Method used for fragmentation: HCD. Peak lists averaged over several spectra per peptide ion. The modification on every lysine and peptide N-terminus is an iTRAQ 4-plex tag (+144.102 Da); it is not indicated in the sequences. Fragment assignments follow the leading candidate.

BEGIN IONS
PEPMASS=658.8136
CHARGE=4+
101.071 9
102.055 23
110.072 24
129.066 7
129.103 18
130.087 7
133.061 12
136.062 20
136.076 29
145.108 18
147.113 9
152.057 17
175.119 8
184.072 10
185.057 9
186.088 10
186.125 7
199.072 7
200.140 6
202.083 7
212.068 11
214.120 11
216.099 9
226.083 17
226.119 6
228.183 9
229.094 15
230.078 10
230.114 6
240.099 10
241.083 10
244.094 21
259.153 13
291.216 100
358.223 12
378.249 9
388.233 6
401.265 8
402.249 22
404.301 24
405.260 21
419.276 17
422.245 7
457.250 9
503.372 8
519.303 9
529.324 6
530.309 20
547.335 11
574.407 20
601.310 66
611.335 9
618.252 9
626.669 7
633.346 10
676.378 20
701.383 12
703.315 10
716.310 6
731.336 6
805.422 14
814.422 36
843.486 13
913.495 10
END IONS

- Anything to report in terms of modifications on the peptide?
  No, none.

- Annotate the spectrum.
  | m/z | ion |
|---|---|
| 101.071 | immonium Q |
| 102.055 | immonium E |
| 145.108 | whole tag |
| 259.153 | b1 |
| 291.216 | y1 |
| 358.223 | b2 |
| 401.265 | y2-H2O |
| 402.249 | y2-NH3 |
| 419.276 | y2 |
| 529.324 | y3-H2O |
| 530.309 | y3-NH3 |
| 547.335 | y3 |
| 601.310 | b4 |
| 676.378 | y4 |
| 805.422 | y5 |
| 814.422 | b6 |
| 913.495 | b7 |

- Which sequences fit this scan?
  1. NVENVNVNANENENEEEQQK - 99%